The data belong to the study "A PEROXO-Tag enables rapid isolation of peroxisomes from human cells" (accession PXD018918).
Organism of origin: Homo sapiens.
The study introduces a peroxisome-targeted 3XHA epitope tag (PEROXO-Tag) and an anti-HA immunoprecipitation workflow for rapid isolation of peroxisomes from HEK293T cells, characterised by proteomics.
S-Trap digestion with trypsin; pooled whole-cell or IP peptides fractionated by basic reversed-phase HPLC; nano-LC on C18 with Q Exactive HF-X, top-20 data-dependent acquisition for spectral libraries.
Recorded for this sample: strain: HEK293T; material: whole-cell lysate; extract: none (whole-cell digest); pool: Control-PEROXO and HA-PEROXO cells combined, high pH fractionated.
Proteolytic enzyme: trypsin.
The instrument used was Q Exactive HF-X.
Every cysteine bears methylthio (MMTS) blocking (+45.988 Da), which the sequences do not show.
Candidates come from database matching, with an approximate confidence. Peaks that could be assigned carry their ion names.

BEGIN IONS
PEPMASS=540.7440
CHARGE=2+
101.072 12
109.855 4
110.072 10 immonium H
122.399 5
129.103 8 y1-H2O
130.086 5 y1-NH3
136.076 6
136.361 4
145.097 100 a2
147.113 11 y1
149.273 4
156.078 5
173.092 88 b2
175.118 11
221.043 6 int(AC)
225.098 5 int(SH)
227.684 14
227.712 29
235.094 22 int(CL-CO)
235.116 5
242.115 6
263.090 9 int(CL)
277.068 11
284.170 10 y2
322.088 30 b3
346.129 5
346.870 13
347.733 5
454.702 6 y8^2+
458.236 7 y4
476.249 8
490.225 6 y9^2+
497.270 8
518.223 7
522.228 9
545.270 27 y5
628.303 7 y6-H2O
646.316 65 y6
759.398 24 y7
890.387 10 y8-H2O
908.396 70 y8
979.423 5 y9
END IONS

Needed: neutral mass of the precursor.
Take the m/z, subtract 1.00728, multiply what remains by 2, and you get 1079.473 Da.

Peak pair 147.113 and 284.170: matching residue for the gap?
A difference of 137.057 is observed; it matches histidine (H), residue mass 137.059.

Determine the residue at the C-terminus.
The residue is lysine (K).

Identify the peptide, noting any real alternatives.
* TACLTSSSHK (prob. 99%)

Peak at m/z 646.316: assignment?
Identity of m/z 646.316: y6 - the last 6 residues (TSSSHK), charge 1+.